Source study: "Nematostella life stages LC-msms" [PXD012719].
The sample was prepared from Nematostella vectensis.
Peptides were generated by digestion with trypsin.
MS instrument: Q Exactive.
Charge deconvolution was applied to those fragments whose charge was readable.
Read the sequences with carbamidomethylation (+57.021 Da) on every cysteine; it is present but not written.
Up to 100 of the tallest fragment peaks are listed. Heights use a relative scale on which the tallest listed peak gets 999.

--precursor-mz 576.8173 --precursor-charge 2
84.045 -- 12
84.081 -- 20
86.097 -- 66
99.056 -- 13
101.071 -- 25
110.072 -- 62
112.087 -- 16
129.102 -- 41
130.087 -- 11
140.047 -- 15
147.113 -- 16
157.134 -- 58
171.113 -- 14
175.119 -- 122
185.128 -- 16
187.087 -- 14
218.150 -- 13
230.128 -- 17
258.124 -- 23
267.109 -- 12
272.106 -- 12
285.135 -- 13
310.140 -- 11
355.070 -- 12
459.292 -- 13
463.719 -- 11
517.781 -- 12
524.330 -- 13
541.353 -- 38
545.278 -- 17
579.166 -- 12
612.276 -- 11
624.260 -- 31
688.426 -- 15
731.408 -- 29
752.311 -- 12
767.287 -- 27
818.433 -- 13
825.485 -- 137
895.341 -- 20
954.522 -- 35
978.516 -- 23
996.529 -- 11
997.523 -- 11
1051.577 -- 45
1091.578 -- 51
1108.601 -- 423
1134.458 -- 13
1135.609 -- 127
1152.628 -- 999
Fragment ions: 175.12 (y1 +R) | 541.35 (y4 +PIR) | 688.43 (y5 +F) | 825.49 (y6 +H) | 954.52 (y7 +E) | 1051.58 (y8 +P) | 612.28 (b5) | 978.52 (b8 +PIR) | 524.33 (y4-NH3) | 517.78 (y8-NH3++) | 310.14 (b3-H2O) | 171.11 (a2) | 1152.63 (prec) | 84.05 (immonium E-H2O) | 86.10 (immonium L/I) | 110.07 (immonium H) | 112.09 (immonium R-NH3)
Likeliest peptide: TPEHFPIRR (confident, 99%)
Formula: C52H81N17O13; Calculated mass: 1151.6200 Da; Error: +0.1 ppm; Protein: Vitellogenin (NEMVEDRAFT_v1g205229, A7S177); Residues: 506-514; Organism: Nematostella vectensis